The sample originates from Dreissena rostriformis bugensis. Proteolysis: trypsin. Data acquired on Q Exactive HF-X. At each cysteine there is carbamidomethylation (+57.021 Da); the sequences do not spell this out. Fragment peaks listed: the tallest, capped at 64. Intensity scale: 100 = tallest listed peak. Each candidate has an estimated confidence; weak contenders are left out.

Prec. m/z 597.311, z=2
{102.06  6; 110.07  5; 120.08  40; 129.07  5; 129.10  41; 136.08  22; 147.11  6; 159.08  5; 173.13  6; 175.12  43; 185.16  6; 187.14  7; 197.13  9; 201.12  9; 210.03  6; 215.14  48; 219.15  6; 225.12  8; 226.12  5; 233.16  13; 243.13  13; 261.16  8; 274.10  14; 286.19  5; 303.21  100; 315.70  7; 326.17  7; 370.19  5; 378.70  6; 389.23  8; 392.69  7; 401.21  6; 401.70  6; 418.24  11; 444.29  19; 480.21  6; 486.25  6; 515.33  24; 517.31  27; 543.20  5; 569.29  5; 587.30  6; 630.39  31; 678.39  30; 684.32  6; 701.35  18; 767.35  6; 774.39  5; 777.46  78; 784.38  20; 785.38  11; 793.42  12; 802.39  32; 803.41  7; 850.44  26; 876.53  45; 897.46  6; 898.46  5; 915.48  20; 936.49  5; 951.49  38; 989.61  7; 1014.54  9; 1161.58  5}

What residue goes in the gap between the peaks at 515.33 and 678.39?
The separation is 163.06, consistent with tyrosine (Y) at residue mass 163.06.

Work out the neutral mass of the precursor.
From (m/z − 1.00728) × 2 we get 1192.607 Da.

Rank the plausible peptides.
- ELTGDYAGLVR 99%

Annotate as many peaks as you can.
102.06 a1
136.08 immonium Y
175.12 y1
215.14 a2
225.12 b2-18
243.13 b2
274.10 internal TGD
326.17 b3-18
444.29 y4
515.33 y5
678.39 y6
793.42 y7
850.44 y8
951.49 y9

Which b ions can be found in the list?
b2.

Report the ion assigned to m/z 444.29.
m/z 444.29: y4, the last 4 residues (GLVR), charge 1+.